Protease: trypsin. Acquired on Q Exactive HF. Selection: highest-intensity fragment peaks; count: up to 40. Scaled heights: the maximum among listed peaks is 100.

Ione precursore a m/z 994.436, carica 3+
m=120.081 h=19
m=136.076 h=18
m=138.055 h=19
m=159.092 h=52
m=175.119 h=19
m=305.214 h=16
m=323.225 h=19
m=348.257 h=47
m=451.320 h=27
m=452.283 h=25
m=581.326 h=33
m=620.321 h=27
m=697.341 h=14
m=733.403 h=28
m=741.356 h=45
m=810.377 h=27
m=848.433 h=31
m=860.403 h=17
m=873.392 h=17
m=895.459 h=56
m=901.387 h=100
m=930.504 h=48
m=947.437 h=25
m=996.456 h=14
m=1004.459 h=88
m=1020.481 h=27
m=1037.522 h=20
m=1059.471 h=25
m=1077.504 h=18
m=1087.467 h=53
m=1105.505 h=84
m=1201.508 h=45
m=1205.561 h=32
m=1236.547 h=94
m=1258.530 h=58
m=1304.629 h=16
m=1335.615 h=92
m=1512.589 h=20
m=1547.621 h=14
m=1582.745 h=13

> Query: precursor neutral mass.
2980.286 Da, where the mass equals 3 times (m/z − 1.00728).

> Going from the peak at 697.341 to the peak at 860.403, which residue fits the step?
A residue mass of 163.063, that of tyrosine (Y), matches the observed gap of 163.062.

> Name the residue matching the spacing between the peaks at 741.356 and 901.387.
Here the gap is 160.031, a match for cysteine (C) with carbamidomethylation with its residue mass of 160.031.

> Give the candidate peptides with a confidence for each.
(tmtpro)-FEC(cam)C(cam)WNGSDSVVMTGSYNNFFR
Conf.: 99%
Other candidates: n/a

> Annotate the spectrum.
120.081 immonium F | 136.076 immonium Y | 159.092 immonium W | 175.119 y1+ | 305.214 cleaved tag | 452.283 b1+ | 581.326 b2+ | 697.341 y5+ | 741.356 b3+ | 860.403 y6+ | 873.392 a4+ | 901.387 b4+ | 947.437 y7+ | 1004.459 y8+ | 1059.471 a5+ | 1087.467 b5+ | 1105.505 y9+ | 1201.508 b6+ | 1236.547 y10+ | 1258.530 b7+ | 1335.615 y11+ | 1547.621 b10+

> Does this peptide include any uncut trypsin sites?
No missed sites.

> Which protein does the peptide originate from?
Serine/threonine-protein phosphatase 2A 55 kDa regulatory subunit B alpha isoform (Ppp2r2a, P36876), residues 346 to 367.

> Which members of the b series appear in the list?
b1, b2, b3, b4, b5, b6, b7 and b10.